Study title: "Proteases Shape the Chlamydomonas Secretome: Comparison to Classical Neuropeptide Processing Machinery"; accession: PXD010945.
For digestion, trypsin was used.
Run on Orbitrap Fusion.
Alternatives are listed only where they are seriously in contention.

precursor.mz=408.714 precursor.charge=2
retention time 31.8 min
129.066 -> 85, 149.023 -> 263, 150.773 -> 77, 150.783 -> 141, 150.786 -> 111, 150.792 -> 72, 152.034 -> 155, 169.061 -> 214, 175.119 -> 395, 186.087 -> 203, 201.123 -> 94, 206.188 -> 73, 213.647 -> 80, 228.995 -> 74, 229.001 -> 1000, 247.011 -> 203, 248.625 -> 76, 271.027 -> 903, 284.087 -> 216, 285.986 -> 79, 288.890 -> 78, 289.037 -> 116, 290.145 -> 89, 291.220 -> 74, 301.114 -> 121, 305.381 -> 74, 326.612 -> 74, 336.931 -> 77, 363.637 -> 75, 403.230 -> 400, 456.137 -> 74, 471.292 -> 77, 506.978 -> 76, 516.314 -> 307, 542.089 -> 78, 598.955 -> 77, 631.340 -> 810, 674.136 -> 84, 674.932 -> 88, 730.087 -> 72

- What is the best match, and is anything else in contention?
  GQDIIDR (0.99)

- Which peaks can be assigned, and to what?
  {"631.340": "y5", "403.230": "y3", "175.119": "y1", "516.314": "y4", "284.087": "b3-17", "169.061": "b2-17", "186.087": "b2", "301.114": "b3", "290.145": "y2"}

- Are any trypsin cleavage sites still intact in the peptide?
  Missed sites: 0.

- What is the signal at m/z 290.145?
  It is y2 at m/z 290.145: the last 2 residues (DR), charge 1+.

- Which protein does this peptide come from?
  PROP1-like PPR domain-containing protein (CHLRE_01g048750v5, A8HN88), residues 184 to 190.

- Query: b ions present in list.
  b2 and b3.